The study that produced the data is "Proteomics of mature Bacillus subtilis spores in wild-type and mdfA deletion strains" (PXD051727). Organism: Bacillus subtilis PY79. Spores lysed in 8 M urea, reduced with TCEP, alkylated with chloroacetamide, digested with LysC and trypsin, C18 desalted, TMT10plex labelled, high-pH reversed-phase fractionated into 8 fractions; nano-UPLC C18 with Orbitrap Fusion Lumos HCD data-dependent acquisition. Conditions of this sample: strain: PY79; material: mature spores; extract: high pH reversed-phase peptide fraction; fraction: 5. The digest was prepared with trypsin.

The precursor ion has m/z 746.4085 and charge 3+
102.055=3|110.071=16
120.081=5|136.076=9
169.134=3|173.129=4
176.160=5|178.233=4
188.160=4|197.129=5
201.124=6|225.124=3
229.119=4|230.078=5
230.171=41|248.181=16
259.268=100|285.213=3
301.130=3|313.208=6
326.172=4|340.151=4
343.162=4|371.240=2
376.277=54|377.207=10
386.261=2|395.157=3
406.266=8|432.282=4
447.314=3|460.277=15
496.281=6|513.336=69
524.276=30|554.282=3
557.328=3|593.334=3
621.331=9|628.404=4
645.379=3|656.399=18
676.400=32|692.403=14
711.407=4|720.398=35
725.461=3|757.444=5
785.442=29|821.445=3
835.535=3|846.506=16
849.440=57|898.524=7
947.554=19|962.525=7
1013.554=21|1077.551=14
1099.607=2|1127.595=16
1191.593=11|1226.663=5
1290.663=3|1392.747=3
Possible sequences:
1. (tmt)-M(ox)FPVELDNVTVAYHK(tmt) - almost certain, 99%
Modified residues: a TMT 6/10/11-plex tag on the N-terminus, oxidation on M1 and a TMT 6/10/11-plex tag on K15 | Calculated monoisotopic mass: 2236.1968 Da | Mass error: +3.1 ppm | Bonds covered: 13 of 14 | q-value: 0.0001 | Protein match: Manganese transport system ATP-binding protein MntB (mntB, O34338) | Location: 1-15 | Species: Bacillus subtilis | Precursor neutral mass: 2236.204 Da | Residues the ladder does not order: V11-A12
Peak assignments: 102.055 immonium E | 110.071 immonium H | 120.081 immonium F | 136.076 immonium Y | 169.134 internal PV-CO | 173.129 internal VT-CO | 197.129 internal PV | 201.124 internal VT | 229.119 internal VE | 230.078 internal DN | 230.171 intact tag | 301.130 internal YH | 326.172 internal PVE | 343.162 internal LDN | 376.277 y1 | 377.207 b1 | 460.277 b2-CH4SO | 496.281 a2 | 513.336 y2 | 524.276 b2 | 554.282 internal PVELD | 557.328 b3-CH4SO | 593.334 a3 | 621.331 b3 | 656.399 b4-CH4SO | 676.400 y3 | 692.403 a4 | 720.398 b4 | 785.442 b5-CH4SO | 821.445 a5 | 846.506 y5 | 849.440 b5 | 898.524 b6-CH4SO | 947.554 y6 | 962.525 b6 | 1013.554 b7-CH4SO | 1077.551 b7 | 1127.595 b8-CH4SO | 1191.593 b8 | 1226.663 b9-CH4SO | 1290.663 b9